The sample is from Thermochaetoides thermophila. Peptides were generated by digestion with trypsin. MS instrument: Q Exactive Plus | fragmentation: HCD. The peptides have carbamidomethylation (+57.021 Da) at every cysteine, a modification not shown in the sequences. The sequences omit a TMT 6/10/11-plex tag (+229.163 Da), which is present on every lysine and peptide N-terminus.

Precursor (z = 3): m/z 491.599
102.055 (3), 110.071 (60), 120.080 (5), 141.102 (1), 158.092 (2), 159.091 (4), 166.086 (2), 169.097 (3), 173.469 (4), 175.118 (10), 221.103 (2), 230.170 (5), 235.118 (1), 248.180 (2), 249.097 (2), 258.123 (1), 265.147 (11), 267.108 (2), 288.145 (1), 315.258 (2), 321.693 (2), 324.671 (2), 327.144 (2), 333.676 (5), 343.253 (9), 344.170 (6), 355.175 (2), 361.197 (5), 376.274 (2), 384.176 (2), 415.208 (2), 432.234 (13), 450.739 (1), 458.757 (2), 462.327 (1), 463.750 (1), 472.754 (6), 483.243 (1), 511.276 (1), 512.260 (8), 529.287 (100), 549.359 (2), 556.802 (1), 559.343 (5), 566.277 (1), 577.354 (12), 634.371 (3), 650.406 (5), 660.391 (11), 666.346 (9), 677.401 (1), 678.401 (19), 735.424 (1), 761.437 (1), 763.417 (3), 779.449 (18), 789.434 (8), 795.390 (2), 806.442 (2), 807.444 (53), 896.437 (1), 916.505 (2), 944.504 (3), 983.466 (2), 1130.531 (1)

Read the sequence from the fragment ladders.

At charge 3+, a precursor m/z of 491.599 gives a neutral mass of 1471.775 Da.

y ions, from the C-terminus, starting at water plus a proton (19.018):
y1 175.118: +156.100 = R
y2 361.197: +186.079 = W
y3 432.234: +71.037 = A
y4 529.287: +97.053 = P
y5 666.346: +137.059 = H
y6 795.390: +129.044 = E
y7 896.437: +101.047 = T
y8 983.466: +87.029 = S
y9 1130.531: +147.065 = F
Taking the last y ion from MH+ leaves 342.25 = L/I with the terminal +229.16

Series: b; read from: N-terminus; start: a proton (1.007):
b1 343.253: +342.246 = L/I with the terminal +229.16
b3 577.354: +234.101 = tentatively A + Y, or F + S, or H + P, order unknown
b4 678.401: +101.047 = T
b5 807.444: +129.043 = E
b6 944.504: +137.060 = H

We match the spectrum to LFSTEHPAWR, calculated mass 1471.777 Da. The steps do not tell L from I, so the letters chosen there are not shown by the ladders.

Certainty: 0.99
Peak assignments:
ion	m/z
y1+ +R	175.12
y2+ +W	361.20
y3+ +A	432.23
y4+ +P	529.29
y4++	265.15
y5+ +H	666.35
y5++	333.68
y6+ +E	795.39
y7+ +T	896.44
y8+ +S	983.47
y9+ +F	1130.53
b1+ +L	343.25
b3+ +FS	577.35
b4+ +T	678.40
b5+ +E	807.44
b6+ +H	944.50
b6++	472.75
b8++ +PA	556.80
y1-NH3+	158.09
y2-NH3+	344.17
y3-NH3+	415.21
y4-H2O+	511.28
y4-NH3+	512.26
b3-H2O+	559.34
b4-H2O+	660.39
b5-H2O+	789.43
b6-H2O++	463.75
a1+	315.26
a2+	462.33
a3+	549.36
a4+	650.41
a5+	779.45
a6+	916.51
int PA-CO	141.10
int PA	169.10
int HP	235.12
int EH-H2O	249.10
int AW	258.12
int EH	267.11
int PAW	355.18
imm(E)	102.06
imm(H)	110.07
imm(F)	120.08
imm(W)	159.09
tag ion	230.17